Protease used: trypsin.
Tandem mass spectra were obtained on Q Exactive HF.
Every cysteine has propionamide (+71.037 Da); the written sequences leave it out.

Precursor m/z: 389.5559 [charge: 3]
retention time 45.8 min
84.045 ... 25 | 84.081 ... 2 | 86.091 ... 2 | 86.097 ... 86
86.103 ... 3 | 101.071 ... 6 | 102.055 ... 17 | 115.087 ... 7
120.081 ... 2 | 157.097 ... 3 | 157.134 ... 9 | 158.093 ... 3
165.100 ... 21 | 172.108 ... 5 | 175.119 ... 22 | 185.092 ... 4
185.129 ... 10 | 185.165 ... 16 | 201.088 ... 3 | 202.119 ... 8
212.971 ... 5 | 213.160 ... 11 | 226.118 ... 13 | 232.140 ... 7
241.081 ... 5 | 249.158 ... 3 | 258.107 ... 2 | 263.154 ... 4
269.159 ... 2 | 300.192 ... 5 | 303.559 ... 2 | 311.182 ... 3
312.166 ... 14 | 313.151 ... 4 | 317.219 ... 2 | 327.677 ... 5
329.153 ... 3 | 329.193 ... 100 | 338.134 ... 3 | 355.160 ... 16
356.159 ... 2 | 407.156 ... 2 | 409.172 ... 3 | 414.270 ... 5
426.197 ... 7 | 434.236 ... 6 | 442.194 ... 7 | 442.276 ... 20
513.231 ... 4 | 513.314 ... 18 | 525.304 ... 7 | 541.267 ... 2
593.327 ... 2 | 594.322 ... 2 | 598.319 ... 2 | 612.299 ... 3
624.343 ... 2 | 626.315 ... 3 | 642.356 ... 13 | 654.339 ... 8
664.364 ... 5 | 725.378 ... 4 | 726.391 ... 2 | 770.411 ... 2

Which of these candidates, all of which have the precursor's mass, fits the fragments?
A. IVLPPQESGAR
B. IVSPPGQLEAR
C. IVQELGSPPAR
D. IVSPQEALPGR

The answer is D. Number of matched b and y ions: 2 for A, 5 for B, 3 for C and 14 for D.

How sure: 99%
Annotated peaks: 84.045 [E-H2O immonium], 86.097 [L/I immonium], 101.071 [Q immonium], 102.055 [E immonium], 157.097 [int. SP-CO], 157.134 [int. AL-CO], 158.093 [y1-NH3], 165.100 [y3++], 175.119 [y1], 185.092 [int. SP], 185.129 [int. AL], 185.165 [a2], 201.088 [int. EA], 213.160 [b2], 226.118 [int. PQ], 232.140 [y2], 258.107 [int. QE], 300.192 [b3], 311.182 [y3-H2O], 312.166 [y3-NH3], 313.151 [int. SPQ], 329.193 [y3], 355.160 [int. PQE], 426.197 [int. PQEA], 434.236 [y8++], 442.194 [int. SPQE], 442.276 [y4], 513.314 [y5], 525.304 [b5], 624.343 [y6-H2O], 642.356 [y6], 654.339 [b6], 725.378 [b7], 770.411 [y7]